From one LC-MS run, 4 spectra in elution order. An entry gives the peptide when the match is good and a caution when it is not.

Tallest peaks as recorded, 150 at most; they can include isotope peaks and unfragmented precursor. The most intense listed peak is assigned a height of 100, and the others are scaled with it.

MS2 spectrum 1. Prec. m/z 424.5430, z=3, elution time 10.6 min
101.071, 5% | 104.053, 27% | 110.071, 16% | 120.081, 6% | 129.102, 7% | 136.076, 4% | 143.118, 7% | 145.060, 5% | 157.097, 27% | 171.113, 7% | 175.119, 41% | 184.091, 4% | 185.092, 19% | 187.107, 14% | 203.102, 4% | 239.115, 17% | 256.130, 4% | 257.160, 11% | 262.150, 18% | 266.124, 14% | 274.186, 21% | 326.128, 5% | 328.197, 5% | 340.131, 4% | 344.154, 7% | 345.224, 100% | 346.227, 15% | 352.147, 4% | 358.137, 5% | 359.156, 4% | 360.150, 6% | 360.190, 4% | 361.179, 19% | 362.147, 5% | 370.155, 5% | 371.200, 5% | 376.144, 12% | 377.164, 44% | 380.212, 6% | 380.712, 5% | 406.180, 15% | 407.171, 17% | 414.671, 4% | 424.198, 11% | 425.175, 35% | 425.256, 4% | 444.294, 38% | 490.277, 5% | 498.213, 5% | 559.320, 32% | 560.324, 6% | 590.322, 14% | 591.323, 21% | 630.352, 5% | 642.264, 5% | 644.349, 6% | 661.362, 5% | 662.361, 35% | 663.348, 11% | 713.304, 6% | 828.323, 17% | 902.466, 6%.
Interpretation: MTHQSGADVAVR
How sure: 99%
Chemical formula: C51H86N18O18S
Calculated monoisotopic mass: 1270.6088 Da
Bonds covered: 8 of 11
Protein match: Glutaminase GtaA (AFUA_3G07030, Q4WWT9)
Observed mass: 1270.607 Da
Matched peaks: y1 +R 175.119; y2 +V 274.186; y3 +A 345.224; y4 +V 444.294; y5 +D 559.320; y6 +A 630.352; y9 +QSG 902.466; b3 +MTH 370.155; b4 +Q 498.213; b6 +SG 642.264; b7 +A 713.304; b8 +D 828.323; b8²⁺ 414.671; y2-NH3 257.160; y3-NH3 328.197; b3-H2O 352.147; internal-VA-CO 143.118; internal-SG 145.060; internal-VA 171.113; internal-TH 239.115; internal-HQ 266.124; internal-QSGA 344.154; imm(Q) 101.071; imm(M) 104.053; imm(H) 110.071; y3 iso1 346.227; y5 iso1 560.324

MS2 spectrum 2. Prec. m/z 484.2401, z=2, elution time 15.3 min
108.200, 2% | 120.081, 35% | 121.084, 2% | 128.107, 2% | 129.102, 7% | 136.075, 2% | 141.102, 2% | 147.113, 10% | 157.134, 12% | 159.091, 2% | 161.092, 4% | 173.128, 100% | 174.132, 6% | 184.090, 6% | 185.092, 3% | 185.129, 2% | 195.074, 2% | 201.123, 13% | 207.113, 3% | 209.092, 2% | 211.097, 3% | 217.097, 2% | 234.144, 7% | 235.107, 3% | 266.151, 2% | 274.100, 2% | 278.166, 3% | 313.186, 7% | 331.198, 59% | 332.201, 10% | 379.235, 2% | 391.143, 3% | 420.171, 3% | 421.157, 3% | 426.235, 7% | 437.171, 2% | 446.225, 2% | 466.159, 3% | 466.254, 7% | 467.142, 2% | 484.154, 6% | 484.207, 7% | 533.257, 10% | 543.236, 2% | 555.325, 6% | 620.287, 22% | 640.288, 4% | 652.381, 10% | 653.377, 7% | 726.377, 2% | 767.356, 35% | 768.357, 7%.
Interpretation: SLFSSDPSK
How sure: 99%
Chemical formula: C42H66N10O16
Calculated monoisotopic mass: 966.4658 Da
Bonds covered: 7 of 8
Protein match: chitinase (AFUA_7G05140, Q4WGI4)
Observed mass: 966.466 Da
Matched peaks: y1 +K 147.113; y2 +S 234.144; y3 +P 331.198; y4 +D 446.225; y5 +S 533.257; y6 +S 620.287; y7 +F 767.356; b2 +SL 201.123; y1-H2O 129.102; y3-H2O 313.186; a2 173.128; internal-PS 185.092; internal-FS-CO 207.113; internal-FS-H2O 217.097; internal-FS 235.107; imm(F) 120.081; imm(F) iso1 121.084; a2 iso1 174.132; y3 iso1 332.201; y7 iso1 768.357

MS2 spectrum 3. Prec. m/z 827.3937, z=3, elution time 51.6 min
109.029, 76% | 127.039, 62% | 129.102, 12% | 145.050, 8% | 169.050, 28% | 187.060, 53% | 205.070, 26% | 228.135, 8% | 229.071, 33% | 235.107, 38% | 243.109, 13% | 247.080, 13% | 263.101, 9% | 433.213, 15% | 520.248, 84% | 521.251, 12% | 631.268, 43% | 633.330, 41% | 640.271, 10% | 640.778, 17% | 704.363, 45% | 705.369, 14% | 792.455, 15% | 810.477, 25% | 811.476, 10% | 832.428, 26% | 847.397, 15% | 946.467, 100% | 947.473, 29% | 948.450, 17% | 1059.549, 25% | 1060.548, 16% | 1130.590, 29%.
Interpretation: DFGAKGDGVTDDTAAINQAISSGNR
How sure: 99%
Chemical formula: C101H162N32O41
Calculated monoisotopic mass: 2479.1575 Da
Bonds covered: 12 of 24
Protein match: Exo-beta-1,3-glucanase Exg0 (AFUA_1G14450, E9R226)
Observed mass: 2479.159 Da
Matched peaks: y4 433.213; y5 +S 520.248; y6 +I 633.330; y7 +A 704.363; y8 +Q 832.428; y9 +N 946.467; y10 +I 1059.549; y11 +A 1130.590; b2 +DF 263.101; b9 847.397; b10 +T 948.450; b13²⁺ +DDT 640.271; b13-H2O²⁺ 631.268; a2 235.107; internal-IN 228.135; internal-NQ 243.109; y5 iso1 521.251; y7 iso1 705.369; y9 iso1 947.473; y10 iso1 1060.548

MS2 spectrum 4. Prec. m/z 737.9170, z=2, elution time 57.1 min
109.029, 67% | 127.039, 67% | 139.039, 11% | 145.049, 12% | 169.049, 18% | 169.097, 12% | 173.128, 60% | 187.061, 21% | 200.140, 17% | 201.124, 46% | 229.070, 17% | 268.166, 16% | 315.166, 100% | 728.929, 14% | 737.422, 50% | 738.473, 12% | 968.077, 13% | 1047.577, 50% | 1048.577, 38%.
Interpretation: TVNLPAVYANALTK
How sure: 60%
Observed mass: 1473.819 Da
Matched peaks: y10 1047.577; b2 +TV 201.124; b3 +N 315.166; a2 173.128; internal-PA 169.097; internal-PAV 268.166; y10 iso1 1048.577

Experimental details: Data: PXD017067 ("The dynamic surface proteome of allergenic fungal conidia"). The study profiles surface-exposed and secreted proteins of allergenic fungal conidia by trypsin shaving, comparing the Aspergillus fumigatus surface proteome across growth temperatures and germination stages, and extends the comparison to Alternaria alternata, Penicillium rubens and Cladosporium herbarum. Enzyme used for proteolysis: trypsin. The data come from Q Exactive.